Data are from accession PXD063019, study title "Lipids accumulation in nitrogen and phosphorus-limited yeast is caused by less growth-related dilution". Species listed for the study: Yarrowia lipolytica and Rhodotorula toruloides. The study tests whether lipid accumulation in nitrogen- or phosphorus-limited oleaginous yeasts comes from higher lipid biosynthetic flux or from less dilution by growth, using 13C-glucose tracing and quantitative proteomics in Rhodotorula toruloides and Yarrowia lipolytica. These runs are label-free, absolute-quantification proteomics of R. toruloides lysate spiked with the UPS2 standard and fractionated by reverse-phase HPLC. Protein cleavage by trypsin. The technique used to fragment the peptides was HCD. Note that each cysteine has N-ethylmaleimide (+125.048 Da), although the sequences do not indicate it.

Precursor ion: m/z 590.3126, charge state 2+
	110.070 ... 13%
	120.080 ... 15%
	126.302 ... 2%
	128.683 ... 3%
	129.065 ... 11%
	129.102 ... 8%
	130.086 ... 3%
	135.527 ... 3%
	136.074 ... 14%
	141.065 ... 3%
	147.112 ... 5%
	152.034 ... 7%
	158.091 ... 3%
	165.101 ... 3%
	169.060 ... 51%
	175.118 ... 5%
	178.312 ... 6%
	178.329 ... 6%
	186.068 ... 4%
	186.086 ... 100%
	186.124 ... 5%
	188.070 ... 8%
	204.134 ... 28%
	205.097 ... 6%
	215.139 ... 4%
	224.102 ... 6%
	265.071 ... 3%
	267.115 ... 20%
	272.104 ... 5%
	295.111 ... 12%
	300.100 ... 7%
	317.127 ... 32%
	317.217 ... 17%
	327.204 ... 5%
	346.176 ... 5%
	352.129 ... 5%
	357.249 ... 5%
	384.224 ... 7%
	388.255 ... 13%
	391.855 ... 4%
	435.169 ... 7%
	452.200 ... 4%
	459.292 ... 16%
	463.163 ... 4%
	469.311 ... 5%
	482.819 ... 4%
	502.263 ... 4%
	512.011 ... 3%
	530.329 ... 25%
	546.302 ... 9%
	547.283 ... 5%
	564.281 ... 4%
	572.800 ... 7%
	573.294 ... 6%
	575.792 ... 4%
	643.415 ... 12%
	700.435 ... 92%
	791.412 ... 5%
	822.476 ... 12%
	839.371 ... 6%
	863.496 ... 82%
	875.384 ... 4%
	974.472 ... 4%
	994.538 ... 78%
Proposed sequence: GQMYGLAAAIGK (99%)
Modifications: none | Molecular formula: C52H86N14O15S | Calculated mass: 1178.6118 Da | Precursor mass error: -1.0 ppm | Explained intensity: 73% | Bond coverage: 10 of 11 | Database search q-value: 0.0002 | Precursor neutral mass: 1178.611 Da
Labelled peaks:
129.102  y1-H2O
130.086  y1-NH3
136.074  immonium Y
147.112  y1
158.091  a2
169.060  b2-NH3
186.086  b2
186.124  y2-H2O
204.134  y2
267.115  int(MY-CO)
295.111  int(MY)
300.100  b3-NH3
317.127  b3
317.217  y3
327.204  int(LAAA)
352.129  int(MYG)
388.255  y4
459.292  y5
463.163  b4-NH3
530.329  y6
643.415  y7
700.435  y8
863.496  y9
994.538  y10